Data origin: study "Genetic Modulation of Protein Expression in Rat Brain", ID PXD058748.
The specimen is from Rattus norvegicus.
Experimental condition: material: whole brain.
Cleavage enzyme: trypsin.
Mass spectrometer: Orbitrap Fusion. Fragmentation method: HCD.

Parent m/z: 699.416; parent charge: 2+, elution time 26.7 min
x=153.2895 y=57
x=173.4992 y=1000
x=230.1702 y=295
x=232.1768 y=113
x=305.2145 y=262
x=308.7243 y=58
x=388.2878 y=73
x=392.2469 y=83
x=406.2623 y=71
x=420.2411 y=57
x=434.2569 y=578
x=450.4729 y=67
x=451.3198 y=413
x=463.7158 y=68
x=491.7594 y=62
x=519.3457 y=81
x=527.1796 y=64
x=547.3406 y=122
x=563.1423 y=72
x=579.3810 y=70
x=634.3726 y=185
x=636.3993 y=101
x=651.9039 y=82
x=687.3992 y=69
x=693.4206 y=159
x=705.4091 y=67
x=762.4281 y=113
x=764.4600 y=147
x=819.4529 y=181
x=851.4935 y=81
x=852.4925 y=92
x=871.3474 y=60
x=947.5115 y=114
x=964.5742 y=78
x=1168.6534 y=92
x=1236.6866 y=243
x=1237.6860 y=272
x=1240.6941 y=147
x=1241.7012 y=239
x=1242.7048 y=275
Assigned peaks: 451.32: y1 +K(+304.21) | 579.38: y2 +Q | 636.40: y3 +G | 693.42: y4 +G | 764.46: y5 +A | 851.49: y6 +S | 964.57: y7 +L | 434.26: b1 +(+304.21)-E | 547.34: b2 +L | 634.37: b3 +S | 705.41: b4 +A | 762.43: b5 +G | 819.45: b6 +G | 947.51: b7 +Q | 687.40: b4-H2O | 406.26: a1 | 519.35: a2 | 305.21: intact tag
Suggested sequence: (+304.21)-ELSAGGQK(+304.21)
How sure: 0.99
Could also be: none
Chemical formula: C48[13C]14H106N12[15N]4O19
Calculated monoisotopic mass: 1396.8171 Da
Cleavages seen: 7 of 7
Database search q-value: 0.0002
Protein match: Membrane associated guanylate kinase, WW and PDZ domain containing 2 (Magi2, A0A8I6AQ06)
Position in protein: 1293-1300
Measured neutral mass: 1396.817 Da
Order taken from the database: none